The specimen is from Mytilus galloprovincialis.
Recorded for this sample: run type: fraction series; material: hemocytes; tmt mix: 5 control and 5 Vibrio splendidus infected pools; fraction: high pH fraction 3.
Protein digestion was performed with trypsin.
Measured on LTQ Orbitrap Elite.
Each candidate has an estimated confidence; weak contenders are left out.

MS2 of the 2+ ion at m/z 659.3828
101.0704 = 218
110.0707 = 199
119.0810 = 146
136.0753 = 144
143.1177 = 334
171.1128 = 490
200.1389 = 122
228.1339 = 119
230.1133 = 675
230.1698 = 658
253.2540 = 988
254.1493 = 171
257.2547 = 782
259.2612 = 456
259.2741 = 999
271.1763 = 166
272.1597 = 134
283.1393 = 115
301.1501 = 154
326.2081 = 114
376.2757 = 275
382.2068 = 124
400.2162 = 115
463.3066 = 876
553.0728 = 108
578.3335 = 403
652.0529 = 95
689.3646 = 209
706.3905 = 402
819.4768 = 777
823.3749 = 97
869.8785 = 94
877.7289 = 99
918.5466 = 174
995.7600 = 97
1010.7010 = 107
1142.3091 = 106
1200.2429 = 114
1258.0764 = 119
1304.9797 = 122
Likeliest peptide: VATQVLQDSK[+229.1629] (0.99)
PTMs: a TMT 6/10/11-plex tag on K10; Elemental formula: C54[13C]4H101N14[15N]O19; Calculated monoisotopic mass: 1316.7503 Da; Precursor mass error: +0.6 ppm; Bond coverage: 8 of 9; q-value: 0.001; Protein match: Myosin XVIII (MGAL_10B019248, A0A8B6FHP7); Precursor neutral mass: 1316.751 Da; Residues whose order the peaks leave open: V1-A2
Peak annotations:
101.0704 = 218 <Q immonium>
110.0707 = 199 <none>
119.0810 = 146 <none>
136.0753 = 144 <none>
143.1177 = 334 <a2>
171.1128 = 490 <b2>
200.1389 = 122 <none>
228.1339 = 119 <none>
230.1133 = 675 <none>
230.1698 = 658 <cleaved tag>
253.2540 = 988 <none>
254.1493 = 171 <b3-H2O>
257.2547 = 782 <none>
259.2612 = 456 <none>
259.2741 = 999 <none>
271.1763 = 166 <none>
272.1597 = 134 <b3>
283.1393 = 115 <internal-ATQ-H2O>
301.1501 = 154 <internal-ATQ>
326.2081 = 114 <none>
376.2757 = 275 <y1>
382.2068 = 124 <b4-H2O>
400.2162 = 115 <b4>
463.3066 = 876 <y2>
553.0728 = 108 <none>
578.3335 = 403 <y3>
652.0529 = 95 <none>
689.3646 = 209 <y4-NH3>
706.3905 = 402 <y4>
819.4768 = 777 <y5>
823.3749 = 97 <none>
869.8785 = 94 <none>
877.7289 = 99 <none>
918.5466 = 174 <y6>
995.7600 = 97 <none>
1010.7010 = 107 <none>
1142.3091 = 106 <none>
1200.2429 = 114 <none>
1258.0764 = 119 <none>
1304.9797 = 122 <none>